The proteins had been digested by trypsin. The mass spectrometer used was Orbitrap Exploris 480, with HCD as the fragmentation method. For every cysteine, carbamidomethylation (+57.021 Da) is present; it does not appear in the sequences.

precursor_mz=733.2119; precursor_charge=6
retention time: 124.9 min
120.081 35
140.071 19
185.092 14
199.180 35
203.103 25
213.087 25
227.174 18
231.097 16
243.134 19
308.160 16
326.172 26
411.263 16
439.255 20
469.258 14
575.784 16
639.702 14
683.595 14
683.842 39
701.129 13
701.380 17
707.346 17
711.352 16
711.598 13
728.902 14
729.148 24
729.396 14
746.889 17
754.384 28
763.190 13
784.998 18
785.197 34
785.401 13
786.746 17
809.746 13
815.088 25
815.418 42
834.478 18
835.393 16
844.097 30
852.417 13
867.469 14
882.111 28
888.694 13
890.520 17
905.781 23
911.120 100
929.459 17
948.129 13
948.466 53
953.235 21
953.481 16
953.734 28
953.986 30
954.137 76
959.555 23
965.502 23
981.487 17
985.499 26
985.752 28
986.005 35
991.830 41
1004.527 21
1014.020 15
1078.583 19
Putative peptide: ETLIQFLRCFLLESNSSSVRWQAHCLTLHIYRNSSK
Match confidence: very likely, 90%
Theoretical neutral mass: 4393.2212 Da; Mass error: +1.5 ppm; Measured neutral mass: 4393.228 Da; Residues the ladder does not order: E1-T2, L3-L11, S17-L28, Y31-K36
Annotated peaks: 754.384 = y6, 867.469 = y7, 1004.527 = y8, 815.088 = y20^3, 844.097 = y21^3, 882.111 = y22^3, 911.120 = y23^3, 954.137 = y24^3, 991.830 = y25^3, 231.097 = b2, 213.087 = b2-H2O, 326.172 = b3-H2O, 439.255 = b4-H2O, 203.103 = a2, 120.081 = imm(F), 815.418 = y20^3+i